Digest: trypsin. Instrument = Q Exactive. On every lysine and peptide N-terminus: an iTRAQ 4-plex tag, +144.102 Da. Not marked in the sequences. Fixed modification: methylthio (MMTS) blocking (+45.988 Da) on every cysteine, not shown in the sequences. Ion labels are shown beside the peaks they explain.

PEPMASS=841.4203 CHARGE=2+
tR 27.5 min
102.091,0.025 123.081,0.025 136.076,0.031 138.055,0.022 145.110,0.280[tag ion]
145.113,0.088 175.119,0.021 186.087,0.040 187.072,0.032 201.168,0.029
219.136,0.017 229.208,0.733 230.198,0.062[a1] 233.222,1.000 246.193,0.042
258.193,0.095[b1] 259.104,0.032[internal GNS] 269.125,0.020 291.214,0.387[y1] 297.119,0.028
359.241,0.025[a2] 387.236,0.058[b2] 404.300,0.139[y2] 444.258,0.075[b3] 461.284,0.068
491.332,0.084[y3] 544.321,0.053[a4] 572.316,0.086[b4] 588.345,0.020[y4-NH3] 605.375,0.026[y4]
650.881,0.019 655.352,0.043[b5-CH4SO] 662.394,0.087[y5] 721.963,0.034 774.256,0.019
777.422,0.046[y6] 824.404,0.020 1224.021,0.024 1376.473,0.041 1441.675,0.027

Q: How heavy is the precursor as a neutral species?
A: The expression (m/z − 1.00728) × 2 evaluates to 1680.826 Da.

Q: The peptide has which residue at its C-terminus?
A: K = lysine.

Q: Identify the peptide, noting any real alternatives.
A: LEGQM(+15.99)GEDGNSIK, 99%

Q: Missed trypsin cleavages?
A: None.

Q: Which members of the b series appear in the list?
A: b1, b2, b3 and b4.

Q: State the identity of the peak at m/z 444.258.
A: The identity of the m/z 444.258 peak is b3: the first 3 residues (LEG), charge 1+.